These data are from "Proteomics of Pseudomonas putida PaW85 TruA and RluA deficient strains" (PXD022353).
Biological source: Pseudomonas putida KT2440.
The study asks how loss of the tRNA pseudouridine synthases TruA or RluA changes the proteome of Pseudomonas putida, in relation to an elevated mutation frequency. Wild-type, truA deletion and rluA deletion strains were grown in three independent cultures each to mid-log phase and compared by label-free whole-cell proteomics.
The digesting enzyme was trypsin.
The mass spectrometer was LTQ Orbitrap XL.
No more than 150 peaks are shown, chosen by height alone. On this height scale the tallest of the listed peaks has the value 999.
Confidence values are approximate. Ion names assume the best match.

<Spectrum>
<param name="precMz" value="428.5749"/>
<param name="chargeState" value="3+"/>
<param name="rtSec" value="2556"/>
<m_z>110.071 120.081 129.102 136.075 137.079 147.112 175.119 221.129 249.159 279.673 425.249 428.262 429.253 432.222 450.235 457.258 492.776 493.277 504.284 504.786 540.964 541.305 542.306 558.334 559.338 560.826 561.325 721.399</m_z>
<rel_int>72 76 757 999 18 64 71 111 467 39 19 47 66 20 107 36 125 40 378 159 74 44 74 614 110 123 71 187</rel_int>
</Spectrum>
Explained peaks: 175.119 (y1 +R); 558.334 (y5); 279.673 (y5^2); 721.399 (y6 +Y); 425.249 (y7^2 +K); 504.284 (y9^2 +GT); 560.826 (y10^2 +L); 432.222 (b8-NH3^2); 249.159 (a2); 450.235 (internal GTKY); 136.075 (imm(Y)); 137.079 (imm(Y) 13C); 504.786 (y9^2 13C); 559.338 (y5 13C); 561.325 (y10^2 13C)
Best candidate: YLGTKYPGTKR
How sure: 99%
PTMs: none
Calculated monoisotopic mass: 1282.7034 Da
Error: -0.4 ppm
Matched intensity: 68%
Species: Pseudomonas putida
Residues the ladder does not order: G3-T4, P7-K10